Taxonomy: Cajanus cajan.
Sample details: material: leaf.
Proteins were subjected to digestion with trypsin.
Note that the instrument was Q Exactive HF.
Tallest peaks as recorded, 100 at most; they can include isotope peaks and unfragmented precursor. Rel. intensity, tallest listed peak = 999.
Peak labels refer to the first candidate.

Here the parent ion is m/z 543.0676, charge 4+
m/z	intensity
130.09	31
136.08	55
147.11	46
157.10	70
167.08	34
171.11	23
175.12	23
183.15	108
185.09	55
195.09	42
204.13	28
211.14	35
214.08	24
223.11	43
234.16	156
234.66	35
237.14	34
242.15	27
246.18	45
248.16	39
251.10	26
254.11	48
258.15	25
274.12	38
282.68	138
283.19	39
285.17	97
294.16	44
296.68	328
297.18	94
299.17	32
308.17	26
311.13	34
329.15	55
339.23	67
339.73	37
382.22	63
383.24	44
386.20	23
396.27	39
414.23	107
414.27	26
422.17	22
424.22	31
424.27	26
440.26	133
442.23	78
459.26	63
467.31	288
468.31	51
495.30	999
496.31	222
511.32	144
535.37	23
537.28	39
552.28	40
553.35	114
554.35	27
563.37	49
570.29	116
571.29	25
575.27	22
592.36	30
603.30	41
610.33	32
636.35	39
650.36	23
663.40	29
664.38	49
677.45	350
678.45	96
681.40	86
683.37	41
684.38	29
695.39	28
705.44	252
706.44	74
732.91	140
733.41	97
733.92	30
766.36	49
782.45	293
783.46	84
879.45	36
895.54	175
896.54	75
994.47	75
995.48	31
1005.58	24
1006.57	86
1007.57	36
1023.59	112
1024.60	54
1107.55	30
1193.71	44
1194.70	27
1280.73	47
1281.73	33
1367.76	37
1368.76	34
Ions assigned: 130.09: y1-NH3, 147.11: y1, 157.10: PS-CO internal, 167.08: PS-H2O internal, 171.11: GL internal, 183.15: PI-CO internal, 185.09: PS internal, 195.09: GH internal, 211.14: PI internal, 237.14: HV internal, 242.15: LQ internal, 246.18: y2, 248.16: b5++, 258.15: SGL internal, 285.17: b3, 294.16: GHV internal, 296.68: b6++, 297.18: b6++ isotope, 299.17: GLQ internal, 308.17: LGH internal, 329.15: PSSG internal, 382.22: b4, 383.24: y3, 386.20: SGLQ internal, 424.27: GRPI internal, 440.26: y4, 442.23: PSSGL internal, 467.31: a5, 468.31: a5 isotope, 495.30: b5, 496.31: b5 isotope, 553.35: y5, 554.35: y5 isotope, 570.29: PSSGLQ internal, 571.29: PSSGLQ internal isotope, 592.36: b6, 664.38: y6-NH3, 677.45: a7, 678.45: a7 isotope, 681.40: y6, 684.38: y13++, 705.44: b7, 706.44: b7 isotope, 732.91: y14++, 733.41: y14++ isotope, 733.92: y14++ 2nd isotope, 782.45: y7, 783.46: y7 isotope, 895.54: y8, 896.54: y8 isotope, 1005.58: y9-H2O, 1006.57: y9-NH3, 1007.57: y9-NH3 isotope, 1023.59: y9, 1024.60: y9 isotope, 1193.71: y11, 1194.70: y11 isotope, 1280.73: y12, 1281.73: y12 isotope, 1367.76: y13, 1368.76: y13 isotope
Interpretation: AGRPIPIPSSGLQITQLGHVK (prob. 0.99)
Modifications: none
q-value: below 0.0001
Protein match: NAD-dependent epimerase/dehydratase domain-containing protein (KK1_010573, A0A151TWC4)
Measured neutral mass: 2168.241 Da
Residues the ladder does not order: A1-R3, G11-L12